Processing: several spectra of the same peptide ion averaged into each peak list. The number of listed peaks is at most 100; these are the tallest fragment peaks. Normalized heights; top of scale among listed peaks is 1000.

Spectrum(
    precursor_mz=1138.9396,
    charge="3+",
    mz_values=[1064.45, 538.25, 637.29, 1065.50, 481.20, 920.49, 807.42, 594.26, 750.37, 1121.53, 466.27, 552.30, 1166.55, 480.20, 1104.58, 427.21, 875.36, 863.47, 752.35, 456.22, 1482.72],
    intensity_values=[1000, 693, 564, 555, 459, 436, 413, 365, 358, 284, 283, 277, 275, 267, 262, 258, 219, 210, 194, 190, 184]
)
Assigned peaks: 480.20 -> y4, 1064.45 -> y10, 1482.72 -> y14, 481.20 -> b6, 594.26 -> b7 +I, 807.42 -> b10 +AAA, 920.49 -> b11 +L, 1104.58 -> b13 +AL, 752.35 -> b17^2, 637.29 -> a8, 1065.50 -> y10+i
Match: GAPAIAIAAALALAVEVSDLDFIGTPEEAASFVSK, toss-up

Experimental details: Source organism: Zea mays. Fragmentation used: HCD. The fragment scans are low resolution (about ±0.5 m/z).